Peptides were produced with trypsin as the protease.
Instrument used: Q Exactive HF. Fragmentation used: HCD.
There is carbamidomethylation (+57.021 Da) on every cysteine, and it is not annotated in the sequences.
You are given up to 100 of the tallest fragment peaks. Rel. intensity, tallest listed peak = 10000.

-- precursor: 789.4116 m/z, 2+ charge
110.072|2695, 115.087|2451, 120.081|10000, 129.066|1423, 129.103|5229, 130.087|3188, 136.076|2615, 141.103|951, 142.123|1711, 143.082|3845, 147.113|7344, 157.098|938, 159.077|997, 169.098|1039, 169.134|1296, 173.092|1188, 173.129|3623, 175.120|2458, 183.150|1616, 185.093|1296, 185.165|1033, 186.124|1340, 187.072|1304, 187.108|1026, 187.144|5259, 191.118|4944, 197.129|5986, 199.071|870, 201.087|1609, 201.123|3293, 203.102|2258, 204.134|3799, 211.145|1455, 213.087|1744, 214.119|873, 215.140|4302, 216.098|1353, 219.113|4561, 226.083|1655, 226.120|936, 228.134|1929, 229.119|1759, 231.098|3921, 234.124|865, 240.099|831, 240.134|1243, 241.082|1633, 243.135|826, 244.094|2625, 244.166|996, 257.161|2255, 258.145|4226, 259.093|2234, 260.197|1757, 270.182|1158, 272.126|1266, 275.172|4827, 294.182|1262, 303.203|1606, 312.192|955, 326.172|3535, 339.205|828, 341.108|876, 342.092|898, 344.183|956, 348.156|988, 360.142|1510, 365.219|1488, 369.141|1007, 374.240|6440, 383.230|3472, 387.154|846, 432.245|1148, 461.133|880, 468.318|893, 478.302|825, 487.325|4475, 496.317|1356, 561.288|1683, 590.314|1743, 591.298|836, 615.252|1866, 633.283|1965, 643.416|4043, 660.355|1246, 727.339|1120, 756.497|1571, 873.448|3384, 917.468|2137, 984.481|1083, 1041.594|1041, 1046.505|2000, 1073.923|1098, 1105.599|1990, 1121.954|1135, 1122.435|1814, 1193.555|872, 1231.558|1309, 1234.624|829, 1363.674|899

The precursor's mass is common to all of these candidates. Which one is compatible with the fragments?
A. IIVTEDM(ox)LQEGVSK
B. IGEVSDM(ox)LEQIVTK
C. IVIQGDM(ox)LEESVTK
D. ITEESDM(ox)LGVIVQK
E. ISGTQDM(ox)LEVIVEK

It's D: ITEESDM(ox)LGVIVQK. Tally of matched b and y ions: 1 for A, 1 for B, 1 for C, 11 for D and 3 for E.

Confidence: high, 99%
Ion assignments: y1 = 147.113, y2 = 275.172, y3 = 374.240, y4 = 487.325, y6 = 643.416, y7 = 756.497, y10 = 1105.599, y11 = 1234.624, y12 = 1363.674, b2 = 215.140, b3 = 344.183, y1-H2O = 129.103, y1-NH3 = 130.087, y2-H2O = 257.161, y2-NH3 = 258.145, y10-CH4SO = 1041.594, b2-H2O = 197.129, b3-H2O = 326.172, a2 = 187.144, LGV internal = 270.182, TEE internal = 360.142